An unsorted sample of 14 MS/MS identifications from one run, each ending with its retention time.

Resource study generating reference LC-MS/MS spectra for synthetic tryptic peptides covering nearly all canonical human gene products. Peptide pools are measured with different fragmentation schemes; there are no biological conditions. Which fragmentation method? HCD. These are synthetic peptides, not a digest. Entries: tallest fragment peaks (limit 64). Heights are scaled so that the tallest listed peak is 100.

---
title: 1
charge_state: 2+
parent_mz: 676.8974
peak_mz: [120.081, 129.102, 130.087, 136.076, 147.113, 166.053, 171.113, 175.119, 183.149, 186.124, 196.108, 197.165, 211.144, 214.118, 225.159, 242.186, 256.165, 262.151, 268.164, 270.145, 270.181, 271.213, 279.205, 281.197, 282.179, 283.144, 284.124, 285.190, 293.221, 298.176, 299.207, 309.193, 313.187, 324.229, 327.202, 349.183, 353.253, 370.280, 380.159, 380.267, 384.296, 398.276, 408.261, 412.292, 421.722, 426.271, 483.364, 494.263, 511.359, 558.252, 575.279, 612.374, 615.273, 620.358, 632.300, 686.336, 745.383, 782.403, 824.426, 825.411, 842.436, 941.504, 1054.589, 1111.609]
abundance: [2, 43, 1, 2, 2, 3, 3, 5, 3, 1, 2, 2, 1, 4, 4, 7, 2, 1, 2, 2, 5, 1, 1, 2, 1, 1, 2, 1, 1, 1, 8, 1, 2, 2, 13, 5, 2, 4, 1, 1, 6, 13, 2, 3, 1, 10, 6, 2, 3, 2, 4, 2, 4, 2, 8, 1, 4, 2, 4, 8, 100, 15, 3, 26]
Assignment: LKGLVPLGPESSR 0.99
Peak annotations: [(842.436, "y8"), (1111.609, "y11"), (941.504, "y9"), (398.276, "internal-KGLV"), (632.300, "y6"), (825.411, "y8-NH3"), (299.207, "b3"), (242.186, "b2"), (483.364, "a5"), (384.296, "a4"), (349.183, "y3"), (175.119, "y1"), (270.181, "internal-GLV"), (615.273, "y6-NH3"), (745.383, "y7"), (824.426, "y8-H2O"), (575.279, "y5"), (225.159, "b2-NH3"), (511.359, "b5"), (412.292, "b4"), (1054.589, "y10"), (171.113, "internal-GL"), (183.149, "internal-PL-CO"), (281.197, "b3-H2O"), (620.358, "y12^2"), (268.164, "internal-PLG"), (494.263, "internal-PLGPE"), (558.252, "y5-NH3"), (284.124, "internal-GPE"), (421.722, "y8^2"), (211.144, "internal-PL"), (262.151, "y2"), (271.213, "a3"), (282.179, "b3-NH3"), (186.124, "internal-KG")]
tR = 33.5 min

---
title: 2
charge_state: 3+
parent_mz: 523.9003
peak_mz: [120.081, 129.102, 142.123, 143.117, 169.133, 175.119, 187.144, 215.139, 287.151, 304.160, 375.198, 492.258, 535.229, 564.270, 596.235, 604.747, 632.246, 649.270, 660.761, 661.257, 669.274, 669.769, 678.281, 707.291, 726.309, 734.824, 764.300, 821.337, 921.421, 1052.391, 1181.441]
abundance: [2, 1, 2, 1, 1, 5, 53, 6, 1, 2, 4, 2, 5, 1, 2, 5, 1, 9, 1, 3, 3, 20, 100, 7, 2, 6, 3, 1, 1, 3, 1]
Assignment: TIFRC(cam)QDNC(cam)AER 0.99
Peak annotations: [(678.281, "y10^2"), (187.144, "a2"), (669.769, "y10-NH3^2"), (649.270, "y5"), (215.139, "b2"), (734.824, "y11^2"), (604.747, "y9^2"), (175.119, "y1"), (535.229, "y4"), (375.198, "y3"), (669.274, "y10-H2O^2"), (764.300, "y6"), (1052.391, "y8"), (120.081, "Imm-F"), (596.235, "y9-NH3^2"), (726.309, "y11-NH3^2"), (304.160, "y2"), (921.421, "b7"), (632.246, "y5-NH3")]
tR = 19.0 min

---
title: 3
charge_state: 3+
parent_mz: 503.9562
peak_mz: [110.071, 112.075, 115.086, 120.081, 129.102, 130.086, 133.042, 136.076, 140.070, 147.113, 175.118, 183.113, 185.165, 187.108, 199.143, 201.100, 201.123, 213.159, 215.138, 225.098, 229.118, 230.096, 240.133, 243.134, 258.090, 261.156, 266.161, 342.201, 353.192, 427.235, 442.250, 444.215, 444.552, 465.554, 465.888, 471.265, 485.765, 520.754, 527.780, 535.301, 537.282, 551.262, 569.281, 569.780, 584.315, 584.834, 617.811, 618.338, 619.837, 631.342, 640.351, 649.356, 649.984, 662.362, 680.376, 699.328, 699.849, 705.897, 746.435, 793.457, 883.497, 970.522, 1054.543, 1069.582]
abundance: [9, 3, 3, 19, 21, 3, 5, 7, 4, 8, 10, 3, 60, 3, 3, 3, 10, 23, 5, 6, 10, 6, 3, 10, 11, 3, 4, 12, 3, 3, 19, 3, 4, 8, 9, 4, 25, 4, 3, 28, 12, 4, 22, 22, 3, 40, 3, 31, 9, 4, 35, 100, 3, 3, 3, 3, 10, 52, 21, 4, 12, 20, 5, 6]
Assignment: VLEVVSHKIGLC(cam)R 0.99
Peak annotations: [(649.356, "y11^2"), (185.165, "a2"), (705.897, "y12^2"), (584.834, "y10^2"), (640.351, "y11-H2O^2"), (618.338, "y5"), (535.301, "y9^2"), (485.765, "y8^2"), (213.159, "b2"), (746.435, "y6"), (970.522, "y8"), (442.250, "y7^2"), (883.497, "y7"), (342.201, "b3"), (243.134, "internal-LE"), (201.123, "internal-EV-CO"), (175.118, "y1"), (229.118, "internal-EV"), (110.071, "Imm-H"), (225.098, "internal-SH"), (1069.582, "y9"), (133.042, "Imm-C(cam)"), (215.138, "internal-LE-CO"), (266.161, "internal-HK"), (353.192, "internal-SHK"), (199.143, "internal-VV"), (187.108, "internal-VS")]
tR = 30.7 min

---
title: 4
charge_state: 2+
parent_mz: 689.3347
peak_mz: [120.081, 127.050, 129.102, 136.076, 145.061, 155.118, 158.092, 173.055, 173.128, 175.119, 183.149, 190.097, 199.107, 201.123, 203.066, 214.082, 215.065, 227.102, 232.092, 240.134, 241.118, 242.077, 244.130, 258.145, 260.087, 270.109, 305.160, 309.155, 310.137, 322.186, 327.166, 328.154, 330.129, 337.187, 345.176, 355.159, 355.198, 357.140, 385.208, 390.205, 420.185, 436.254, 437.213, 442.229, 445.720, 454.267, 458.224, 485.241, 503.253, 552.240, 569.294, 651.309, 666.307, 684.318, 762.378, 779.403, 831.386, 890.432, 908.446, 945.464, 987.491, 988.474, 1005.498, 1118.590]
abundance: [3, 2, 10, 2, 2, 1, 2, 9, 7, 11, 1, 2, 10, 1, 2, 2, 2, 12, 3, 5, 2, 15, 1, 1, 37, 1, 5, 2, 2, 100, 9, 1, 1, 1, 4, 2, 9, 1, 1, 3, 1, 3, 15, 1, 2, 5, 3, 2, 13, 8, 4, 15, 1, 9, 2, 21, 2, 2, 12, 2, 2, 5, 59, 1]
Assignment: GDSLPEKVDDFR 0.99
Peak annotations: [(322.186, "y2"), (1005.498, "y8"), (260.087, "b3"), (779.403, "y6"), (437.213, "y3"), (651.309, "y5"), (242.077, "b3-H2O"), (503.253, "y8^2"), (227.102, "internal-PE"), (908.446, "y7"), (175.119, "y1"), (199.107, "internal-PE-CO"), (684.318, "internal-PEKVDD"), (173.055, "b2"), (355.198, "internal-PEK"), (552.240, "y4"), (173.128, "internal-SL-CO"), (454.267, "internal-PEKV"), (305.160, "y2-NH3"), (988.474, "y8-NH3"), (240.134, "internal-EK-H2O"), (569.294, "internal-PEKVD"), (390.205, "y6^2"), (232.092, "a3"), (458.224, "internal-KVDD"), (120.081, "Imm-F"), (987.491, "y8-H2O"), (158.092, "y1-NH3"), (890.432, "y7-H2O"), (445.720, "y7-H2O^2"), (355.159, "b4-H2O"), (145.061, "a2"), (203.066, "internal-DS"), (762.378, "y6-NH3"), (258.145, "internal-EK"), (330.129, "internal-VDD"), (420.185, "y3-NH3"), (201.123, "internal-SL"), (337.187, "internal-PEK-H2O"), (1118.590, "y9")]
tR = 29.7 min

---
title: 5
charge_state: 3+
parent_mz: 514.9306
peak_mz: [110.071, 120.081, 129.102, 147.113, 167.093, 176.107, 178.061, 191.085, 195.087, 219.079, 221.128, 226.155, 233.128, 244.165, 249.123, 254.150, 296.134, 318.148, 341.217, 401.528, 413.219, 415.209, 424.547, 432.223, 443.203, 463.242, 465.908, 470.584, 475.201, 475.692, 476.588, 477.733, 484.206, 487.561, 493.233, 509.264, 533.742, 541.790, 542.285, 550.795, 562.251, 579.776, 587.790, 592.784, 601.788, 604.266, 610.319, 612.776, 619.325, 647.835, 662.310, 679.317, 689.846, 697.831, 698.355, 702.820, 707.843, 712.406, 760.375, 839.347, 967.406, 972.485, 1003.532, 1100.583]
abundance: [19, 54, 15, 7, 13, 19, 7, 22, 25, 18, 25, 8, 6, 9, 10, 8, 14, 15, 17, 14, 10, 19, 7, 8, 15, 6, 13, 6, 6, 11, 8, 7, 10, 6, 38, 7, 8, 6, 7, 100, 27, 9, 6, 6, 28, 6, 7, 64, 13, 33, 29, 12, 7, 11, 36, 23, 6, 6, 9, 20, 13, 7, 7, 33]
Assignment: FTGHPYQNRTPPK 0.99
Peak annotations: [(550.795, "y9^2"), (120.081, "Imm-F"), (698.355, "y12^2"), (647.835, "y11^2"), (1100.583, "y9"), (601.788, "b10^2"), (195.087, "internal-GH"), (221.128, "a2"), (415.209, "a4"), (110.071, "Imm-H"), (341.217, "y3"), (129.102, "y1-H2O"), (443.203, "b4"), (296.134, "internal-TGH"), (167.093, "internal-GH-CO"), (465.908, "y12^3"), (619.325, "y10^2"), (413.219, "y10^3"), (249.123, "b2"), (760.375, "internal-PYQNRT"), (244.165, "y2"), (226.155, "y2-H2O"), (432.223, "y11^3"), (542.285, "y9-NH3^2"), (147.113, "y1"), (610.319, "y10-H2O^2"), (1003.532, "y8"), (541.790, "y9-H2O^2"), (592.784, "b10-H2O^2"), (712.406, "y6")]
tR = 13.8 min

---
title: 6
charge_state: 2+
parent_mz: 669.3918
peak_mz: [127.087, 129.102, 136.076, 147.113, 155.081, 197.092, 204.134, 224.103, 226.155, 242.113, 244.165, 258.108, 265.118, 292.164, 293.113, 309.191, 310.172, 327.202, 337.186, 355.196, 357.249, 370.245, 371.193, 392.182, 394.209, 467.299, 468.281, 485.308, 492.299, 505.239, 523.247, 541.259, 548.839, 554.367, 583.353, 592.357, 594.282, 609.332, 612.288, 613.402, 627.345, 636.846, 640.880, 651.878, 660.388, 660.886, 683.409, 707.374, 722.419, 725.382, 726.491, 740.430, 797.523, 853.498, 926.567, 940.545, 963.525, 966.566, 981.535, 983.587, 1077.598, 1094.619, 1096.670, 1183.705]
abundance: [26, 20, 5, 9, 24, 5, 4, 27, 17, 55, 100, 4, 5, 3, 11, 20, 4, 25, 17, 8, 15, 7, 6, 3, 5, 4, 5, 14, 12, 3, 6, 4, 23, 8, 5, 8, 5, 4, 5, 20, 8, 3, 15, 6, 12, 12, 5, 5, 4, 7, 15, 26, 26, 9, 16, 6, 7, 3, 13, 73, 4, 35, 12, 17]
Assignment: GPSLGEALKQLPK 0.99
Peak annotations: [(244.165, "y2"), (983.587, "y9"), (242.113, "b3"), (1094.619, "b11"), (224.103, "b3-H2O"), (127.087, "a2"), (797.523, "y7"), (327.202, "a4"), (155.081, "b2"), (548.839, "y10^2"), (129.102, "y1-H2O"), (613.402, "y5"), (226.155, "y2-H2O"), (337.186, "b4-H2O"), (1183.705, "y11"), (926.567, "y8"), (640.880, "y12^2"), (726.491, "y6"), (357.249, "y3"), (485.308, "y4"), (981.535, "b10"), (660.886, "parent-H2O^2+i"), (660.388, "parent-H2O^2"), (492.299, "y9^2"), (1096.670, "y10"), (147.113, "y1"), (355.196, "b4"), (592.357, "y11^2"), (370.245, "internal-LKQ"), (725.382, "b8"), (963.525, "b10-H2O"), (371.193, "internal-LGEA"), (523.247, "b6-H2O"), (468.281, "y4-NH3"), (583.353, "y11-H2O^2"), (707.374, "b8-H2O"), (594.282, "b7-H2O"), (394.209, "b5-H2O"), (1077.598, "b11-NH3"), (541.259, "b6"), (258.108, "internal-GEA"), (467.299, "y4-H2O"), (966.566, "y9-NH3")]
tR = 37.6 min

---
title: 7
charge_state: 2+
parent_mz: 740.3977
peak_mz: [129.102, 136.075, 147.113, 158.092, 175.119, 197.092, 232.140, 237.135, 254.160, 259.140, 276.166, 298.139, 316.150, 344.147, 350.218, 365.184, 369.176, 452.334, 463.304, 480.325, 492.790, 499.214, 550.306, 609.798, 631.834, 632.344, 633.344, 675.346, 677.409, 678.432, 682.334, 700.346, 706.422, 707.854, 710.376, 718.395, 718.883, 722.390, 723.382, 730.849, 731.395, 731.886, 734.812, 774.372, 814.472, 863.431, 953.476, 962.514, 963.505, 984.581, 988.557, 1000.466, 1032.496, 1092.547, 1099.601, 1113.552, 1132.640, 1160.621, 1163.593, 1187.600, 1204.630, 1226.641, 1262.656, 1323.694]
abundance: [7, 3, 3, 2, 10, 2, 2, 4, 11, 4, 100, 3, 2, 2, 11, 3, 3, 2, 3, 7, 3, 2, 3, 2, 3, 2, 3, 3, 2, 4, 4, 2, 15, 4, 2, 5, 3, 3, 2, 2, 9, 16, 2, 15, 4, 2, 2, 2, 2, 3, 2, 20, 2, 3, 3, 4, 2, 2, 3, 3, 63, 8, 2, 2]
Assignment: PRLLPEPANTDTR 0.99
Peak annotations: [(276.166, "y2"), (1204.630, "b11"), (1000.466, "y9"), (731.886, "parent-NH3^2"), (774.372, "y7"), (706.422, "b6"), (254.160, "b2"), (350.218, "b3-NH3"), (175.119, "y1"), (731.395, "parent-H2O^2"), (1226.641, "y11"), (480.325, "b4"), (1113.552, "y10"), (237.135, "b2-NH3"), (678.432, "a6"), (259.140, "y2-NH3"), (463.304, "b4-NH3"), (1187.600, "b11-NH3"), (298.139, "internal-EPA"), (988.557, "b9"), (158.092, "y1-NH3"), (499.214, "internal-PANTD"), (452.334, "a4")]
tR = 26.7 min

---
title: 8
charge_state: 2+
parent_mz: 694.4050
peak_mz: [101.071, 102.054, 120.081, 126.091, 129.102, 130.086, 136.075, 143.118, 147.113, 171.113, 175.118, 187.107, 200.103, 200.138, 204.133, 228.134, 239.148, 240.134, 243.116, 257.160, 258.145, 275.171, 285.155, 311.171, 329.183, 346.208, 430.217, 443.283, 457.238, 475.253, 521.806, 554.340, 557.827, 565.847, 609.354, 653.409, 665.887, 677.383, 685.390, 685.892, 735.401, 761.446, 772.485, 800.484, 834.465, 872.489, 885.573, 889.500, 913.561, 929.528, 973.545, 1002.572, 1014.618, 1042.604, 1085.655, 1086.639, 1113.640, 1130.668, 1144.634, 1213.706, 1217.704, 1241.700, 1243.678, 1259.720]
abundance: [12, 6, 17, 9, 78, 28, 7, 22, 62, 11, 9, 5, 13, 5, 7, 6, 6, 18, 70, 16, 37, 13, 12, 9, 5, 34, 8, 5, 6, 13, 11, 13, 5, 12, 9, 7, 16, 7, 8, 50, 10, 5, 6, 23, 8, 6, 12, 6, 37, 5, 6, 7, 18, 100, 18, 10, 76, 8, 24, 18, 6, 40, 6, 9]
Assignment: GINIRVFLEAQK 0.99
Peak annotations: [(1042.604, "b9"), (129.102, "y1-H2O"), (1113.640, "b10"), (147.113, "y1"), (685.892, "parent-NH3^2"), (1241.700, "b11"), (258.145, "y2-NH3"), (913.561, "b8"), (346.208, "y3"), (130.086, "y1-NH3"), (800.484, "b7"), (143.118, "a2"), (1213.706, "a11"), (1085.655, "y9-H2O"), (120.081, "Imm-F"), (257.160, "a3"), (200.103, "internal-AQ"), (475.253, "y4"), (275.171, "y2"), (554.340, "b5"), (285.155, "b3"), (101.071, "Imm-Q"), (521.806, "b9^2"), (171.113, "b2"), (735.401, "y6"), (1086.639, "y9-NH3"), (609.354, "y10^2"), (834.465, "y7"), (653.409, "b6"), (102.054, "Imm-E"), (457.238, "y4-H2O"), (973.545, "y8-NH3"), (772.485, "a7"), (1217.704, "y10"), (228.134, "internal-IN"), (200.138, "internal-IN-CO"), (329.183, "y3-NH3")]
tR = 43.2 min

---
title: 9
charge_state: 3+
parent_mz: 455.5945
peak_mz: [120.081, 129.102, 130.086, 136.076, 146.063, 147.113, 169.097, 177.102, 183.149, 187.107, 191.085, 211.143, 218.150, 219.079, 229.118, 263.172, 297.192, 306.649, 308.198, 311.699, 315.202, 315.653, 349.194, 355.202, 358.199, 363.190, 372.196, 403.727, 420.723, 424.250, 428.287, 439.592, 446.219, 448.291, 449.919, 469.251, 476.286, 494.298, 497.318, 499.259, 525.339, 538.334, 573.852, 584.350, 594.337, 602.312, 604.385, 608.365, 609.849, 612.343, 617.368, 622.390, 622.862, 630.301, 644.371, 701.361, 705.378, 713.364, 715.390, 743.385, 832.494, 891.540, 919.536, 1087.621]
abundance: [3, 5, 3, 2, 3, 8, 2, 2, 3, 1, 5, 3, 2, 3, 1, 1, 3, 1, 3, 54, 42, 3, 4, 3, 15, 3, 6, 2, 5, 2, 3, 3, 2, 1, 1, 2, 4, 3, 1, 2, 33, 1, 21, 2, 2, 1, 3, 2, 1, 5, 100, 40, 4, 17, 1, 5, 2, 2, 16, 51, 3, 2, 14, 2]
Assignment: MSARPSLPPLPAK 0.99
Peak annotations: [(617.368, "y12^2"), (311.699, "y6^2"), (743.385, "b7"), (315.202, "y3"), (622.390, "y6"), (525.339, "y5"), (573.852, "y11^2"), (630.301, "b6"), (715.390, "a7"), (147.113, "y1"), (372.196, "b7^2"), (129.102, "y1-H2O"), (420.723, "b8^2"), (191.085, "a2"), (476.286, "internal-PPLPA"), (219.079, "b2"), (428.287, "y4"), (211.143, "internal-LP"), (183.149, "internal-LP-CO"), (315.653, "b6^2"), (130.086, "y1-NH3"), (308.198, "internal-LPP"), (363.190, "b7-H2O^2"), (297.192, "y3-H2O"), (446.219, "b4"), (608.365, "y12-H2O^2"), (469.251, "b9^2"), (218.150, "y2"), (169.097, "internal-PA"), (449.919, "parent-NH3^3"), (263.172, "y5^2"), (306.649, "b6-H2O^2"), (538.334, "y10^2")]
tR = 32.3 min

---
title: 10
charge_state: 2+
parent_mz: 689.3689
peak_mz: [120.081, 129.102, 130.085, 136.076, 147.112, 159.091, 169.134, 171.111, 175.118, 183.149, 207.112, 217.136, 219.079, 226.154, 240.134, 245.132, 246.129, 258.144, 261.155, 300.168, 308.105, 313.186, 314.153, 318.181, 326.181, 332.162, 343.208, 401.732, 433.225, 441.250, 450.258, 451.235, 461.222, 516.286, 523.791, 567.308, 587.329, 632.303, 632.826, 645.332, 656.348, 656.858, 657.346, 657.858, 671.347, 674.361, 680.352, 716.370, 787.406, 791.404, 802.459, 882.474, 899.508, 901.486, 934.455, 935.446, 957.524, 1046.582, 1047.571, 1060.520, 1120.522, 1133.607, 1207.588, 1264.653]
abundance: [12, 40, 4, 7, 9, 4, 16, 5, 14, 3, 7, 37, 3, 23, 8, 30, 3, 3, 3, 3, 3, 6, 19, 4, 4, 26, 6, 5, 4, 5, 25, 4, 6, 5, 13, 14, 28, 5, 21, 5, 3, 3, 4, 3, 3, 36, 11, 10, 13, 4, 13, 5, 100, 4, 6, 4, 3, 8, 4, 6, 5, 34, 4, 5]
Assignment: IMSFPKSPFPAR 0.99
Peak annotations: [(899.508, "y8"), (217.136, "a2"), (674.361, "y6"), (1133.607, "y10"), (245.132, "b2"), (587.329, "y5"), (332.162, "b3"), (450.258, "y8^2"), (226.154, "internal-PK"), (632.826, "y11^2"), (314.153, "b3-H2O"), (567.308, "y10^2"), (175.118, "y1"), (802.459, "y7"), (523.791, "y9^2"), (120.081, "Imm-F"), (1046.582, "y9"), (461.222, "b4-H2O"), (343.208, "y3"), (313.186, "internal-PKS"), (401.732, "y7^2"), (882.474, "y8-NH3"), (441.250, "y8-H2O^2"), (1264.653, "y11"), (791.404, "b7"), (326.181, "y3-NH3"), (656.348, "y6-H2O"), (219.079, "internal-MS")]
tR = 38.3 min

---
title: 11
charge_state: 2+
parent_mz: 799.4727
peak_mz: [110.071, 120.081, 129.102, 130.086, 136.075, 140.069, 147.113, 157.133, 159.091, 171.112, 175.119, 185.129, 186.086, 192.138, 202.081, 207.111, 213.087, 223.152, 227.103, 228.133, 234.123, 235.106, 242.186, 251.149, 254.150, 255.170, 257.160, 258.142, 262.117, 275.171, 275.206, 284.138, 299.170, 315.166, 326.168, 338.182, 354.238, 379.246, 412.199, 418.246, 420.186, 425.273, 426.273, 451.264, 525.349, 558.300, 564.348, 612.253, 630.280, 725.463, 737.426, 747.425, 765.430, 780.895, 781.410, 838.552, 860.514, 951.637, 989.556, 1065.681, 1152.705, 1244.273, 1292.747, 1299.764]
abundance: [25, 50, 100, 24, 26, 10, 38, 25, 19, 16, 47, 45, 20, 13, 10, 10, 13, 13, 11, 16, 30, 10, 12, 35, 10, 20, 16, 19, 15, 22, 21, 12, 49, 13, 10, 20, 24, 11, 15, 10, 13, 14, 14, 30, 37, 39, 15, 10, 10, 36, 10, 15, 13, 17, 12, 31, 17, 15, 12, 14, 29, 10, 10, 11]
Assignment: IANFSNLISLHLKK 0.99
Peak annotations: [(129.102, "y1-H2O"), (120.081, "Imm-F"), (299.170, "b3"), (185.129, "b2"), (147.113, "y1"), (525.349, "y4"), (725.463, "y6"), (838.552, "y7"), (451.264, "internal-ISLH"), (1152.705, "y10"), (157.133, "a2"), (110.071, "Imm-H"), (130.086, "y1-NH3"), (275.206, "y2"), (338.182, "internal-SLH"), (951.637, "y8"), (1065.681, "y9"), (315.166, "internal-SNL"), (420.186, "internal-ANFS"), (379.246, "internal-HLK"), (1299.764, "y11"), (630.280, "b6-NH3")]
tR = 42.1 min

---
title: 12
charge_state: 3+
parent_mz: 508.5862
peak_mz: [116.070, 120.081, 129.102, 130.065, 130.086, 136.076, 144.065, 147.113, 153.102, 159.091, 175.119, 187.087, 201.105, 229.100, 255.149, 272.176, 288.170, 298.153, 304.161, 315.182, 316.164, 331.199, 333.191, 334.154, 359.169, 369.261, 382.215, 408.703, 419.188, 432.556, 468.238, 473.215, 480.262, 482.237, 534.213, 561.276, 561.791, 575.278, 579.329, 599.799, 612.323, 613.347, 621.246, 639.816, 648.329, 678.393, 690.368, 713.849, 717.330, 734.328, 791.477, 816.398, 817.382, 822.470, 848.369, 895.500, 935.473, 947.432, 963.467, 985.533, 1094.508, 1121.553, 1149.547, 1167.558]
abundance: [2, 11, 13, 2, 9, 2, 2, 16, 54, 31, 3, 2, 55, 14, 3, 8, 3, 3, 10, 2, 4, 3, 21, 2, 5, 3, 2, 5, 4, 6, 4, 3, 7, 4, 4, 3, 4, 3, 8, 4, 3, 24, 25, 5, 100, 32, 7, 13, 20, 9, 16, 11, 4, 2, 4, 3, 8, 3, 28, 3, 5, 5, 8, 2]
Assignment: PMPQRYGDVFWK 0.99
Peak annotations: [(648.329, "y10^2"), (201.105, "a2"), (159.091, "Imm-W"), (333.191, "y2"), (717.330, "internal-PQRYGD"), (147.113, "y1"), (229.100, "b2"), (129.102, "y1-H2O"), (713.849, "y11^2"), (120.081, "Imm-F"), (130.086, "y1-NH3"), (579.329, "y4"), (480.262, "y3"), (432.556, "y10^3"), (639.816, "y10-NH3^2"), (316.164, "y2-NH3"), (599.799, "y9^2"), (419.188, "internal-GDVF"), (473.215, "b8^2"), (136.076, "Imm-Y"), (334.154, "internal-FW"), (315.182, "y2-H2O")]
tR = 36.4 min

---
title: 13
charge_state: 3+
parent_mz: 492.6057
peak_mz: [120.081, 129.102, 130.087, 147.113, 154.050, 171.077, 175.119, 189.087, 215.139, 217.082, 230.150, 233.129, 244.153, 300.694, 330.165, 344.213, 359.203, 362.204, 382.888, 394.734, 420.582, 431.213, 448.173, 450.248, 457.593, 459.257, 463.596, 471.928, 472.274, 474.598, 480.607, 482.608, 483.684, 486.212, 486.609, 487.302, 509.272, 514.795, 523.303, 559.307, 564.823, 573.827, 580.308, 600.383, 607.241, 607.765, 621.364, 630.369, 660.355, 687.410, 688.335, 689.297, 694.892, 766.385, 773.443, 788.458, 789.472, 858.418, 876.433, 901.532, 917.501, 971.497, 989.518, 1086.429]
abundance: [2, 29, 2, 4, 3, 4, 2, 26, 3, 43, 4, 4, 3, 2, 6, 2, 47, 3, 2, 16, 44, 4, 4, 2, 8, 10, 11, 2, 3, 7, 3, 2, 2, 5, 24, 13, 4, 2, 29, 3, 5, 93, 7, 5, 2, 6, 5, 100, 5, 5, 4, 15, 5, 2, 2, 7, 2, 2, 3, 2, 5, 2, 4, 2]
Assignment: SEITKETSLKPSR 0.99
Peak annotations: [(630.369, "y11^2"), (573.827, "y10^2"), (359.203, "y3"), (420.582, "y11^3"), (217.082, "b2"), (523.303, "y9^2"), (189.087, "a2"), (394.734, "y7^2"), (487.302, "y4"), (463.596, "y12^3"), (459.257, "y8^2"), (788.458, "y7"), (330.165, "b3"), (917.501, "y8"), (564.823, "y10-H2O^2"), (687.410, "y6"), (600.383, "y5"), (694.892, "y12^2"), (621.364, "y11-H2O^2"), (989.518, "b9"), (431.213, "b4"), (230.150, "internal-TK"), (876.433, "b8"), (472.274, "internal-EITK"), (559.307, "b5"), (215.139, "internal-IT"), (244.153, "y4^2"), (175.119, "y1"), (858.418, "b8-H2O"), (300.694, "y5^2"), (382.888, "y10^3"), (450.248, "y8-H2O^2"), (344.213, "y6^2"), (971.497, "b9-H2O"), (514.795, "y9-NH3^2")]
tR = 17.4 min

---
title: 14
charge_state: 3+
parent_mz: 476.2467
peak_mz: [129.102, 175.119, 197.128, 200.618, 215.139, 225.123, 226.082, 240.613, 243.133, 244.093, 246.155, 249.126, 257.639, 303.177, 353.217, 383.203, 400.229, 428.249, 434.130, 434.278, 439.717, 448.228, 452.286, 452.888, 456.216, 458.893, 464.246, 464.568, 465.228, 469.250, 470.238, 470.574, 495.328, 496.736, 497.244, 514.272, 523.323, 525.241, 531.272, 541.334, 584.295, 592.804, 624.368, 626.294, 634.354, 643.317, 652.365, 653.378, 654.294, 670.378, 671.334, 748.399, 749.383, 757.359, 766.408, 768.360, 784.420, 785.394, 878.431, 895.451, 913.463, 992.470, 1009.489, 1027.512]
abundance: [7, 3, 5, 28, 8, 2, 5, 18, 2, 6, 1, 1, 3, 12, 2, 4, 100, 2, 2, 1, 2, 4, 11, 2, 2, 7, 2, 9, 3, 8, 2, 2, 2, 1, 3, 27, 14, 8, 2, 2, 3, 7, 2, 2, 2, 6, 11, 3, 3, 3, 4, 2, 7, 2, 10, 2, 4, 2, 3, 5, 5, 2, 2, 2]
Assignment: EIKVAENENPGAR 0.99
Peak annotations: [(400.229, "y4"), (200.618, "y4^2"), (514.272, "y5"), (523.323, "b5-H2O"), (303.177, "y3"), (652.365, "b6-H2O"), (452.286, "b4-H2O"), (766.408, "b7-H2O"), (215.139, "a2"), (592.804, "y11^2"), (643.317, "y6"), (244.093, "internal-EN"), (913.463, "b8"), (226.082, "internal-EN-H2O"), (895.451, "b8-H2O"), (383.203, "y4-NH3"), (448.228, "b8-H2O^2"), (784.420, "b7"), (497.244, "y5-NH3"), (670.378, "b6"), (175.119, "y1"), (257.639, "y5^2"), (584.295, "y11-NH3^2"), (757.359, "y7"), (470.574, "parent-NH3^3"), (225.123, "b2-H2O"), (428.249, "internal-KVAE"), (353.217, "b3-H2O"), (1009.489, "b9-H2O"), (626.294, "y6-NH3"), (243.133, "b2"), (1027.512, "b9"), (541.334, "b5"), (246.155, "y2"), (249.126, "y5-NH3^2")]
tR = 18.4 min